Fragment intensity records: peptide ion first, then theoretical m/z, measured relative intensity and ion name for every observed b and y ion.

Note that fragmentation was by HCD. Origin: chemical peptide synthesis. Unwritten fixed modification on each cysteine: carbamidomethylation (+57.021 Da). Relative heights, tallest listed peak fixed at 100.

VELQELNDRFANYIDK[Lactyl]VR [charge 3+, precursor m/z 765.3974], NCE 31
(175.119 17) (y1)
(229.118 100) (b2)
(342.202 7) (b3)
(351.711 2) (y5++)
(470.261 1) (b4)
(474.303 22) (y3)
(490.264 4) (y7++)
(525.783 2) (y8++)
(549.283 1) (b9++)
(589.330 26) (y4)
(599.304 5) (b5)
(622.817 2) (b10++)
(677.367 8) (y10++)
(702.414 13) (y5)
(734.881 10) (y11++)
(791.902 7) (y12++)
(848.444 34) (y13++)
(865.478 7) (y6)
(912.966 52) (y14++)
(941.457 4) (b8)
(976.995 49) (y15++)
(979.521 6) (y7)
(1033.537 49) (y16++)
(1050.558 2) (y8)
(1097.559 1) (b9)
(1098.058 8) (y17++)
(1197.626 1) (y9)
(1353.727 1) (y10)
(1429.707 1) (b12)
(1592.770 3) (b13)

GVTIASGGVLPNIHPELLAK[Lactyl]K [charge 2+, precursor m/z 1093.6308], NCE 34
(147.113 11) (y1)
(157.097 13) (b2)
(258.145 66) (b3)
(347.229 28) (y2)
(371.229 13) (b4)
(418.266 17) (y3)
(442.266 9) (b5)
(531.350 10) (y4)
(643.341 5) (b8)
(644.434 6) (y5)
(666.388 14) (y11++)
(742.409 8) (b9)
(870.529 100) (y7)
(1007.588 22) (y8)
(1234.715 7) (y10)
(1316.732 8) (b14)
(1331.768 99) (y11)
(1444.852 29) (y12)
(1543.921 5) (y13)
(1600.942 12) (y14)
(1657.964 13) (y15)
(1744.996 20) (y16)
(1816.033 14) (y17)

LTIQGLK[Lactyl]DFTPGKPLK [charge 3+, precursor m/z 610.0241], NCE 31
(147.113 22) (y1)
(215.139 56) (b2)
(260.197 7) (y2)
(320.213 26) (y6++)
(328.223 2) (b3)
(357.250 55) (y3)
(370.737 4) (y7++)
(413.755 1) (b7++)
(444.271 6) (y8++)
(456.282 3) (b4)
(485.345 5) (y4)
(501.785 2) (y9++)
(513.303 4) (b5)
(542.366 11) (y5)
(544.803 1) (b9++)
(601.843 12) (y10++)
(626.387 3) (b6)
(639.419 100) (y6)
(658.385 4) (y11++)
(686.895 19) (y12++)
(740.466 18) (y7)
(750.925 14) (y13++)
(807.467 13) (y14++)
(826.503 1) (b7)
(857.991 9) (y15++)
(887.535 17) (y8)
(941.530 8) (b8)
(1002.562 20) (y9)
(1088.599 1) (b9)
(1202.678 9) (y10)
(1315.762 1) (y11)
(1372.783 11) (y12)

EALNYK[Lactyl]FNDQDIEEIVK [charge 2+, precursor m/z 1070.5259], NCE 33
(147.113 30) (y1)
(201.087 55) (b2)
(246.181 37) (y2)
(314.171 18) (b3)
(359.265 23) (y3)
(428.214 23) (b4)
(488.308 37) (y4)
(591.277 26) (b5)
(617.350 38) (y5)
(730.435 19) (y6)
(775.391 7) (y12++)
(791.393 7) (b6)
(845.461 19) (y7)
(973.520 17) (y8)
(1088.547 26) (y9)
(1202.590 58) (y10)
(1349.658 100) (y11)
(1549.774 43) (y12)
(1712.838 14) (y13)

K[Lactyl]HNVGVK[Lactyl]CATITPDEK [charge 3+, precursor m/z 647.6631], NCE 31
(147.113 96) (y1)
(276.155 31) (y2)
(295.145 3) (y5++)
(338.182 6) (b2)
(391.182 18) (y3)
(402.211 7) (y7++)
(454.253 55) (b7++)
(488.235 100) (y4)
(517.745 31) (y9++)
(551.294 25) (b4)
(589.283 36) (y5)
(608.315 11) (b5)
(617.803 36) (y10++)
(667.337 8) (y11++)
(695.848 6) (y12++)
(702.367 18) (y6)
(707.383 41) (b6)
(803.415 25) (y7)
(874.452 10) (y8)
(907.500 34) (b7)
(1034.482 7) (y9)
(1453.747 5) (b12)